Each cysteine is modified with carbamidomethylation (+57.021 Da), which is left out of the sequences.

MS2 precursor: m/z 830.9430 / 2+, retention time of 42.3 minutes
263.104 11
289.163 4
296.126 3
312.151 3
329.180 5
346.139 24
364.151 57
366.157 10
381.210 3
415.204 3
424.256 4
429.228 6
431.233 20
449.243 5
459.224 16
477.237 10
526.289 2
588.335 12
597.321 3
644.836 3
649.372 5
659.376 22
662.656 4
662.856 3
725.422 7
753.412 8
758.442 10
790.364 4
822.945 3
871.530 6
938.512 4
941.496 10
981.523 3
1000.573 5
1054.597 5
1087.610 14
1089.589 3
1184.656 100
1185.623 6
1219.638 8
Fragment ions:
m/z 588.335: y6
m/z 659.376: y7 +A
m/z 758.442: y8 +V
m/z 871.530: y9 +L
m/z 1000.573: y10 +E
m/z 1087.610: y11 +S
m/z 1184.656: y12 +P
m/z 649.372: y13^2 +L
m/z 263.104: b2 +FD
m/z 364.151: b3 +T
m/z 477.237: b4 +L
m/z 790.364: b7 +PSE
m/z 346.139: b3-H2O
m/z 459.224: b4-H2O
m/z 449.243: a4
m/z 526.289: int PSELV
Interpretation: FDTLPSELVAGVEVGK
Confidence: 99%
Backbone bonds with an ion: 9 of 15
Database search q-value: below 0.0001
Protein match: TonB-dependent receptor (CCNA_01189, A0A0H3C7B9)
Species: Caulobacter vibrioides
Residues whose order the peaks leave open: F1-D2, G11-K16

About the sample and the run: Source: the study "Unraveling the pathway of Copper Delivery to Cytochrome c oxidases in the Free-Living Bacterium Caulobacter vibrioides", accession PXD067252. Species of origin: Caulobacter vibrioides NA1000. The sample: strain: NA1000; material: whole cells. Digestion of the proteins employed trypsin. Instrument for these spectra: timsTOF Pro.